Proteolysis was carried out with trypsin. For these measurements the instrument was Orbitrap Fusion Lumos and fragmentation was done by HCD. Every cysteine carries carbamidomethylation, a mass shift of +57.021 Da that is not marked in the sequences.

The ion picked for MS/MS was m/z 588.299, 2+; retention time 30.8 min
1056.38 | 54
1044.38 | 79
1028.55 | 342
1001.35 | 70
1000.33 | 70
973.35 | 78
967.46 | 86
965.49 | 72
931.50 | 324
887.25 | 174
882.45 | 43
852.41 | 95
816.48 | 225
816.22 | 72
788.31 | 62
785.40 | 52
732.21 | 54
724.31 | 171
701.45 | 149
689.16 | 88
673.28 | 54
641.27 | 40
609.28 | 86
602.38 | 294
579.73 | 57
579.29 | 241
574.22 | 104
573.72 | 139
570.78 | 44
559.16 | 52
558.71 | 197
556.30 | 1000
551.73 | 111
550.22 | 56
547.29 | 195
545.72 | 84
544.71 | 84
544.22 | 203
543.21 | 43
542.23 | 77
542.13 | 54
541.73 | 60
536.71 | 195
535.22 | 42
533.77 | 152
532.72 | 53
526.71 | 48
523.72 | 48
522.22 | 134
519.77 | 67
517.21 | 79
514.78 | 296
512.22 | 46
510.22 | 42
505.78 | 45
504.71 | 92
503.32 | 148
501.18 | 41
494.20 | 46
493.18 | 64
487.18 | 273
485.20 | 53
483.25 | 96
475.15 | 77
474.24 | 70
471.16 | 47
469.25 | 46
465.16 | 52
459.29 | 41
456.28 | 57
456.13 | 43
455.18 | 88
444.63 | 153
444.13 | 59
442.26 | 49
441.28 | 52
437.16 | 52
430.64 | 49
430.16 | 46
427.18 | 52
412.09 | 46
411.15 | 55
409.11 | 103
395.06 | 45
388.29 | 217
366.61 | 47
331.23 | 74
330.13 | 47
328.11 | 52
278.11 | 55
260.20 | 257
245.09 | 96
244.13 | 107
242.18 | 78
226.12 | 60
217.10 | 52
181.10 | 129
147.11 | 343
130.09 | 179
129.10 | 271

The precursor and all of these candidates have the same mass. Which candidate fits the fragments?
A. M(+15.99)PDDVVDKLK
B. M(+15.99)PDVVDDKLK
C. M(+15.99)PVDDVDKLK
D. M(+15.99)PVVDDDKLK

Which one? A, M(+15.99)PDDVVDKLK.

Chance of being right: 99%
Ions assigned:
mz,ion
129.10,y1-H2O
130.09,y1-NH3
147.11,y1
181.10,b2-CH4SO
217.10,a2
242.18,y2-H2O
245.09,b2
260.20,y2
328.11,int. PDD
330.13,int. DDV
388.29,y3
411.15,b4-CH4SO
427.18,int. PDDV
442.26,int. VVDK
456.28,int. VDKL
475.15,b4
503.32,y4
505.78,y9-H2O^2
510.22,b5-CH4SO
514.78,y9^2
556.30,precursor-CH4SO^2
574.22,b5
579.29,precursor-H2O^2
602.38,y5
609.28,b6-CH4SO
641.27,int. PDDVVD
673.28,b6
701.45,y6
724.31,b7-CH4SO
788.31,b7
816.48,y7
852.41,b8-CH4SO
931.50,y8
965.49,b9-CH4SO
1028.55,y9